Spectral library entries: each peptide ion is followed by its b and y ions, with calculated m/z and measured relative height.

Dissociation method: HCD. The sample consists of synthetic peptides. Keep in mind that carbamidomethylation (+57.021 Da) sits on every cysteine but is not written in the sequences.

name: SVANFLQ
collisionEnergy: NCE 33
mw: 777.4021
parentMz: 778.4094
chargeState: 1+
m_z: [147.076, 187.108, 258.145, 260.160, 372.188, 407.229, 519.256]
RelativeIntensity: [53, 51, 29, 67, 61, 22, 100]
ann: ["y1+", "b2+", "b3+", "y2+", "b4+", "y3+", "b5+"]

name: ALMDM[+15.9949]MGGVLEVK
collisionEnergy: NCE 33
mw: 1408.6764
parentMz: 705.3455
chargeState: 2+
m_z: [147.113, 185.128, 246.181, 316.169, 375.224, 431.196, 488.308, 490.251, 547.765, 578.231, 587.376, 613.285, 644.398, 669.827, 701.419, 709.272, 823.315, 832.460, 922.383, 979.495, 1035.467, 1094.522, 1225.562]
RelativeIntensity: [41, 93, 60, 4, 24, 10, 35, 13, 15, 7, 9, 14, 24, 3, 100, 2, 2, 63, 4, 29, 2, 71, 35]
ann: ["y1+", "b2+", "y2+", "b3+", "y3+", "b4+", "y4+", "y9++", "y10++", "b5+", "y5+", "y11++", "y6+", "y12++", "y7+", "b6+", "b8+", "y8+", "b9+", "y9+", "b10+", "y10+", "y11+"]

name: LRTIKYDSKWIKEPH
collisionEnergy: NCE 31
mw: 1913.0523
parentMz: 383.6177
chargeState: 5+
m_z: [156.077, 253.130, 255.637, 270.192, 306.713, 312.179, 342.191, 371.240, 382.172, 388.245, 405.219, 431.243, 445.758, 468.938, 469.266, 484.324, 510.267, 512.782, 553.322, 570.296, 612.419, 623.351, 646.362, 651.828, 775.482, 809.430, 890.509]
RelativeIntensity: [100, 58, 3, 23, 1, 3, 43, 17, 8, 8, 11, 3, 40, 1, 8, 22, 15, 2, 8, 5, 20, 8, 5, 3, 2, 3, 2]
ann: ["y1+", "y2+", "y4++", "b2+", "b5++", "y5++", "y8+++", "b3+", "y3+", "b6++", "y6++", "b10+++", "b7++", "b11+++", "y7++", "b4+", "y4+", "y8++", "b9++", "y9++", "b5+", "y5+", "b10++", "y10++", "b6+", "y6+", "b7+"]

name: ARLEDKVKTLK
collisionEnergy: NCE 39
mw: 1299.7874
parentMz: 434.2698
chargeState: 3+
m_z: [147.113, 228.146, 245.173, 260.197, 294.708, 341.230, 358.755, 361.245, 406.735, 470.272, 470.782, 489.340, 521.306, 577.848, 585.299, 588.408, 713.394, 812.462, 940.557]
RelativeIntensity: [41, 23, 1, 16, 2, 12, 2, 23, 7, 32, 6, 21, 4, 1, 100, 15, 41, 13, 4]
ann: ["y1+", "b2+", "y4++", "y2+", "y5++", "b3+", "y6++", "y3+", "b7++", "b4+", "b8++", "y4+", "b9++", "b10++", "b5+", "y5+", "b6+", "b7+", "b8+"]

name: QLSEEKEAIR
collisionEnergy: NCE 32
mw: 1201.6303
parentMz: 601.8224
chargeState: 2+
m_z: [175.119, 242.150, 288.203, 308.692, 329.182, 359.240, 373.214, 437.735, 481.251, 488.283, 537.793, 616.378, 745.420, 874.463, 961.495, 1074.579]
RelativeIntensity: [21, 10, 5, 2, 4, 20, 4, 3, 25, 27, 11, 30, 29, 18, 100, 7]
ann: ["y1+", "b2+", "y2+", "y5++", "b3+", "y3+", "y6++", "y7++", "y8++", "y4+", "y9++", "y5+", "y6+", "y7+", "y8+", "y9+"]

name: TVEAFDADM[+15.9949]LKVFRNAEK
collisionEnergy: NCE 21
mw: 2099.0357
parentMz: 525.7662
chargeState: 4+
m_z: [201.123, 330.166, 401.203, 479.922, 518.264, 567.287, 590.966, 633.980, 667.003, 683.861, 719.380, 776.893, 850.427, 885.946]
RelativeIntensity: [42, 6, 2, 3, 6, 18, 25, 100, 3, 2, 4, 8, 9, 1]
ann: ["b2+", "b3+", "b4+", "y12+++", "y13+++", "y14+++", "y15+++", "y16+++", "y17+++", "y11++", "y12++", "y13++", "y14++", "y15++"]